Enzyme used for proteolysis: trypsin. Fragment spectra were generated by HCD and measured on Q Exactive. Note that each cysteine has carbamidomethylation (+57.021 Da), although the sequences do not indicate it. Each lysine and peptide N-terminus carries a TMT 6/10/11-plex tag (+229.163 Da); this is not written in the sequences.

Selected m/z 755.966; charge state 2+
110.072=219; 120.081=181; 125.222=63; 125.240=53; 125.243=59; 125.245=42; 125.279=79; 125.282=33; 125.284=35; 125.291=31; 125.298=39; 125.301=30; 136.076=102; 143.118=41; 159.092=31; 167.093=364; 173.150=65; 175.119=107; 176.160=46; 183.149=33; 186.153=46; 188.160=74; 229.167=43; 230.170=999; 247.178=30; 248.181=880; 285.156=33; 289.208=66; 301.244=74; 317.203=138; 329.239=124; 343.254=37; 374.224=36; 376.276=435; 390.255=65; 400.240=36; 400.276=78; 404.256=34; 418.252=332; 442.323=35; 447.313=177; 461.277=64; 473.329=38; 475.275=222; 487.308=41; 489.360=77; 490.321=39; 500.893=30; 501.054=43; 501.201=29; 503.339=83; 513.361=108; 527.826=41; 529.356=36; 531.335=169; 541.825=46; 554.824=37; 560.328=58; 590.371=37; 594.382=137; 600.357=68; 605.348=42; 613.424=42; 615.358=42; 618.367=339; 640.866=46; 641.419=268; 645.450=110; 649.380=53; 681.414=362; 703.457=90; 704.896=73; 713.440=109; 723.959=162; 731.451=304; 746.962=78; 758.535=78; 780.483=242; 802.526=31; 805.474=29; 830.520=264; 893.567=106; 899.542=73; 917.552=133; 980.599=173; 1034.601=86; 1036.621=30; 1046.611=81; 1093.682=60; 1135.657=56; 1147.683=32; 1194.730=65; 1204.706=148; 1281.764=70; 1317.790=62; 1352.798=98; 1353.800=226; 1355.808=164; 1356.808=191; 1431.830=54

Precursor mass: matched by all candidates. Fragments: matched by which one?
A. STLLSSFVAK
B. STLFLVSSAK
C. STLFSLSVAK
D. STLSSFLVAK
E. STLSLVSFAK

E

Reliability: high, 99%
Fragment matches:
  120.081 imm(F)
  230.170 intact tag
  289.208 a1
  317.203 b1
  376.276 y1
  390.255 a2
  400.240 b2-H2O
  418.252 b2
  447.313 y2
  503.339 a3
  531.335 b3
  590.371 a4
  594.382 y3
  600.357 b4-H2O
  618.367 b4
  681.414 y4
  703.457 a5
  713.440 b5-H2O
  731.451 b5
  746.962 parent-H2O++
  780.483 y5
  802.526 a6
  830.520 b6
  893.567 y6
  899.542 b7-H2O
  917.552 b7
  980.599 y7
  1046.611 b8-H2O
  1093.682 y8
  1135.657 b9
  1194.730 y9